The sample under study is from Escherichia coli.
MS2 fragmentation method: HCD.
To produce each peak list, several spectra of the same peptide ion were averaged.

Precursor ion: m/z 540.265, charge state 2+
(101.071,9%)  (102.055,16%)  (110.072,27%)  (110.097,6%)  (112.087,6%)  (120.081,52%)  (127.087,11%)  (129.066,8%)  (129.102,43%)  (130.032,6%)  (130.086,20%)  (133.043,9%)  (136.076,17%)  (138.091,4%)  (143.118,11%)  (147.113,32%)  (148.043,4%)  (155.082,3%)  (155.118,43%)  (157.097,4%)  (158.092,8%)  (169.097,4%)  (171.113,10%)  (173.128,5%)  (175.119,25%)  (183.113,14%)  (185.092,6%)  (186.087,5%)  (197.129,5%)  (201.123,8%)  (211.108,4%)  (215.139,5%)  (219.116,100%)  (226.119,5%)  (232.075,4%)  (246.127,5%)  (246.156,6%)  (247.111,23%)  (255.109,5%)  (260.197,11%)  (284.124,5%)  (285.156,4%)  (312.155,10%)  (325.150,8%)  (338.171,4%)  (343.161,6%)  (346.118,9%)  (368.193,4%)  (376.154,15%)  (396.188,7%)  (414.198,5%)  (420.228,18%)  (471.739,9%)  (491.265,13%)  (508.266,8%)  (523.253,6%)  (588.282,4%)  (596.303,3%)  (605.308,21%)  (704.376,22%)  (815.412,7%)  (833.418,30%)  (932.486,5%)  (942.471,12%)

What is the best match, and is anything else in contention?
#1 M(ox)VEVNAC(cam)LK | 99%

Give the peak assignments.
147.113: y1+; 260.197: y2+; 420.228: y3+; 491.265: y4+; 605.308: y5+; 704.376: y6+; 833.418: y7+; 932.486: y8+; 247.111: b2+; 376.154: b3+; 129.102: y1-H2O+; 130.086: y1-NH3+; 588.282: y5-NH3+; 815.412: y7-H2O+; 183.113: b2-CH4SO+; 312.155: b3-CH4SO+; 596.303: b6-CH4SO+; 219.116: a2+; 508.266: precursor-CH4SO++; 285.156: int(VNA); 325.150: int(EVN-H2O); 343.161: int(EVN); 346.118: int(NAC(cam)); 414.198: int(EVNA); 102.055: immonium E; 133.043: immonium C(cam)